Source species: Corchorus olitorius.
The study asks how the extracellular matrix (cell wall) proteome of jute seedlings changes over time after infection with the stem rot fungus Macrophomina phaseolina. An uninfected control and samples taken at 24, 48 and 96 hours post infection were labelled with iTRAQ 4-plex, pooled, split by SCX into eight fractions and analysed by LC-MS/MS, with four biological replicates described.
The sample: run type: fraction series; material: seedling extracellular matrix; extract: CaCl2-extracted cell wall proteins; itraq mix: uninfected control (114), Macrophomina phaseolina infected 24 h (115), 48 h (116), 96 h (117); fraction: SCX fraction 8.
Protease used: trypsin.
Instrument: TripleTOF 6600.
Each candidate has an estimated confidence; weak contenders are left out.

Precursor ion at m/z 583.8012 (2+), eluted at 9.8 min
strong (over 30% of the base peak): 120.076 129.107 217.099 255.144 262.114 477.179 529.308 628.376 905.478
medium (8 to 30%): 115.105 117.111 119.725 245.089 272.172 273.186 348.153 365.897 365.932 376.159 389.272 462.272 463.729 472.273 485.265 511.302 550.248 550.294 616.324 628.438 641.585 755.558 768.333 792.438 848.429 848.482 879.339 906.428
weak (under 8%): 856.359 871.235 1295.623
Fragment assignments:
* 272.172 = y2 +PR
* 472.273 = y4 +TV
* 529.308 = y5 +G
* 628.376 = y6 +V
* 905.478 = y8 +NY
* 262.114 = b2 +FN
* 376.159 = b3 +N
* 255.144 = y2-NH3
* 511.302 = y5-H2O
* 245.089 = b2-NH3
* 120.076 = a1
Leading candidate: FNNYVGTVPR
Confidence in the match: high, 99%
Elemental formula: C53H79N15O15
Error: -0.1 ppm
Matched intensity: 49%
Cleavages seen: 6 of 9
Taxon: Corchorus olitorius
Observed mass: 1165.588 Da